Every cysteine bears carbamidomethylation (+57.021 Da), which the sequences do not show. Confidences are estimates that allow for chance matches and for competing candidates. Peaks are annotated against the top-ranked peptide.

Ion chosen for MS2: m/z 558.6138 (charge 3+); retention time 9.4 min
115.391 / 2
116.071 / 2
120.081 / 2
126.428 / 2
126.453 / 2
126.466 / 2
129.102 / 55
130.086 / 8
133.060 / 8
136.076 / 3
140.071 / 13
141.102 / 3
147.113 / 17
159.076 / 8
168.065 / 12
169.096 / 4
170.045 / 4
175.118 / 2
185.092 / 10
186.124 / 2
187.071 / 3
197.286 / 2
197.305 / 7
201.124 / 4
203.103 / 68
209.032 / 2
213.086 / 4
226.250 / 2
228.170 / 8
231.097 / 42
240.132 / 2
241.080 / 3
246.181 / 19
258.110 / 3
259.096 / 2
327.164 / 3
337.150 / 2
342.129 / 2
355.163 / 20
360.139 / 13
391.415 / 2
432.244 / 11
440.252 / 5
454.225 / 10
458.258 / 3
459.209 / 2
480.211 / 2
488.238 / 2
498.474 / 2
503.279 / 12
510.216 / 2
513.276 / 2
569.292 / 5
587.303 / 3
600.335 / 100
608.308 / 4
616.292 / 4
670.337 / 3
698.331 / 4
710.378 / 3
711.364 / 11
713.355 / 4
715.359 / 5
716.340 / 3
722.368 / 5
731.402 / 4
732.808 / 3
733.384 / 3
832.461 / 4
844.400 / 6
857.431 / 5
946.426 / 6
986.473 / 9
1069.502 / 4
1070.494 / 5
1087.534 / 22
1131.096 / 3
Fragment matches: 147.113 y1 +K, 246.181 y2 +V, 432.244 y4 +GE, 503.279 y5 +A, 600.335 y6 +P, 857.431 y8 +EQ, 986.473 y9 +E, 1087.534 y10 +T, 608.308 y11^2 +K, 722.368 y13^2 +EV, 231.097 b2 +TE, 360.139 b3 +E, 459.209 b4 +V, 587.303 b5 +K, 946.426 b8 +TEE, 129.102 y1-H2O, 130.086 y1-NH3, 228.170 y2-H2O, 710.378 y7-H2O, 711.364 y7-NH3, 1069.502 y10-H2O, 1070.494 y10-NH3, 713.355 y13-H2O^2, 213.086 b2-H2O, 342.129 b3-H2O, 569.292 b5-H2O, 670.337 b6-H2O, 203.103 a2, 141.102 int PA-CO, 159.076 int GE-CO, 169.096 int PA, 187.071 int GE, 258.110 int EQ, 337.150 int EQP-H2O, 355.163 int EQP, 454.225 int PAGEV, 458.258 int EVKT, 488.238 int KTEE
Peptide: TEEVKTEEQPAGEVK, probability 99%
Mods: none
Precursor error: +2.4 ppm
Share of listed intensity explained: 78%
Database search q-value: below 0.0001
Protein's organism: Sordaria macrospora
Neutral mass: 1672.820 Da

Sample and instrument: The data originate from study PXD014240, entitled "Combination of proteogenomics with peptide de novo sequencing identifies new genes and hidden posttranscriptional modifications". Species: Sordaria macrospora. The sample: strain: R19027 (wild type); genotype: wild type; genome: PRJNA391581; material: mycelium; time: 7 days; medium: BMM liquid medium; method: trypsin digestion, pH 8. The protein sample was treated with trypsin for digestion.